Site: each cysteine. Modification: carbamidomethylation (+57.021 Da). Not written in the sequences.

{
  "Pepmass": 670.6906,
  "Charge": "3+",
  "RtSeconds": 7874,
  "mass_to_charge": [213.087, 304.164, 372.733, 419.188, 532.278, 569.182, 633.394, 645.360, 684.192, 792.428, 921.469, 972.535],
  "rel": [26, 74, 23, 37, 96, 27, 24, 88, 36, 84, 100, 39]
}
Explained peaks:
- 304.16: y2
- 419.19: y3
- 532.28: y4
- 645.36: y5
- 792.43: y6
- 921.47: y7
Ranking: {"AASIGYIGVGTVEFLLDER": "90%"}
Theoretical neutral mass: 2009.0470 Da | Precursor mass error: +1.5 ppm | Intensity explained: 73% | Bond coverage: 6 of 18 | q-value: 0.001 | Cleavage: one end was not made by the enzyme

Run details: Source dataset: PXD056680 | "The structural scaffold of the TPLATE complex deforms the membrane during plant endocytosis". The origin of the sample is Arabidopsis thaliana. Proteolysis: trypsin.